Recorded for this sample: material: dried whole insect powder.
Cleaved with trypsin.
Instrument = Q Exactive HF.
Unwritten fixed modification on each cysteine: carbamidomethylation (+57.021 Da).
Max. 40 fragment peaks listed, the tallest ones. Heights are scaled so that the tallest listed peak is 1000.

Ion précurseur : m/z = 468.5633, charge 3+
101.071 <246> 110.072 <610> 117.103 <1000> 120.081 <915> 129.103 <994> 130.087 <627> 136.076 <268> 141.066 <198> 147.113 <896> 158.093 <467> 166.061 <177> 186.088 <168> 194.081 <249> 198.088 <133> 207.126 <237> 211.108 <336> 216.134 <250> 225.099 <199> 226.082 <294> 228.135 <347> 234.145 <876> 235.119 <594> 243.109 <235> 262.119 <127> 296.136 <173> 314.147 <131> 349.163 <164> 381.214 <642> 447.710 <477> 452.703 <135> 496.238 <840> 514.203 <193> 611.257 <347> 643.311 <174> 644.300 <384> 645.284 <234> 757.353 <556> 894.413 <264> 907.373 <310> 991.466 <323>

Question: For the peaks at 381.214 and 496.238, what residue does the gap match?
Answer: Between the peaks lies a gap of 115.024, matching aspartate (D), for which the residue mass is 115.027.

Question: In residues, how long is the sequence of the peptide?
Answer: The peptide is 12 residues long.

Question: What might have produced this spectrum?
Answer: VQNAPHNFDFSK, very strong

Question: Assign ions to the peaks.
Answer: 101.07 (immonium Q); 110.07 (immonium H); 120.08 (immonium F); 129.10 (y1-H2O); 130.09 (y1-NH3); 147.11 (y1); 158.09 (int NA-CO); 186.09 (int NA); 207.13 (int PH-CO); 211.11 (b2-NH3); 216.13 (y2-H2O); 228.14 (b2); 234.15 (y2); 235.12 (int PH); 243.11 (int QN); 262.12 (int NF); 314.15 (int QNA); 349.16 (int PHN); 381.21 (y3); 447.71 (y7²⁺); 496.24 (y4); 514.20 (int HNFD); 611.26 (int PHNFD); 643.31 (y5); 757.35 (y6); 894.41 (y7); 991.47 (y8)

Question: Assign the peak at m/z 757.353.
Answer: m/z 757.353, ion y6, the last 6 residues (NFDFSK), charge 1+.

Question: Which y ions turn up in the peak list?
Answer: y1, y2, y3, y4, y5, y6, y7 and y8.

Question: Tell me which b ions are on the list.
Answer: b2.